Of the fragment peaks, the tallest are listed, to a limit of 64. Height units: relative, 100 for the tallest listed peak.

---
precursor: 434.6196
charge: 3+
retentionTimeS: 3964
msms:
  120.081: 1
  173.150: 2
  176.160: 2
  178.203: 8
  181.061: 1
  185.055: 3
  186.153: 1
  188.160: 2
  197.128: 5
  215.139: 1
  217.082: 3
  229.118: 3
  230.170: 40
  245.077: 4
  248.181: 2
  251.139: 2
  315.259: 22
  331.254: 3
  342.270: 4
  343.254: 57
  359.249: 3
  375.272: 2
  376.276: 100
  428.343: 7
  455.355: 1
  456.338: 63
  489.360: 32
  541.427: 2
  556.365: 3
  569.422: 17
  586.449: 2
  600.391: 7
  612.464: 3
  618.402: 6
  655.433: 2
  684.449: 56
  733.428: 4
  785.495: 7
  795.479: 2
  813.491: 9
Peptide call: [TMT6plex]-IILDELK[TMT6plex], 99%
Modifications: a TMT 6/10/11-plex tag on the N-terminus and a TMT 6/10/11-plex tag on K7 | Calculated monoisotopic mass: 1300.8372 Da | Share of listed intensity explained: 90% | Protein match: UDP-glucuronosyltransferase (Ugt2b36, Q3UEP4) | Position in protein: 41-47 | Taxon: Mus musculus
Fragment matches: 217.082 [DE-CO internal], 229.118 [LD internal], 230.170 [whole tag], 245.077 [DE internal], 315.259 [a1], 343.254 [b1], 359.249 [y1-NH3], 376.276 [y1], 428.343 [a2], 456.338 [b2], 489.360 [y2], 541.427 [a3], 569.422 [b3], 600.391 [y3-H2O], 618.402 [y3], 684.449 [b4], 733.428 [y4], 785.495 [a5], 795.479 [b5-H2O], 813.491 [b5]

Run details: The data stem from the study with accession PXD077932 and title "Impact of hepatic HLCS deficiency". The sample was prepared from Mus musculus. The sample: run type: fraction series; material: liver; genotype: Hlcs floxed; time: 24 h fasted; tmt mix: eGFP-injected control and iCre-injected Hlcs liver knockout; fraction: 9. Enzymatic digestion was performed using trypsin. For these measurements the instrument was Orbitrap Fusion Lumos and fragmentation was done by HCD.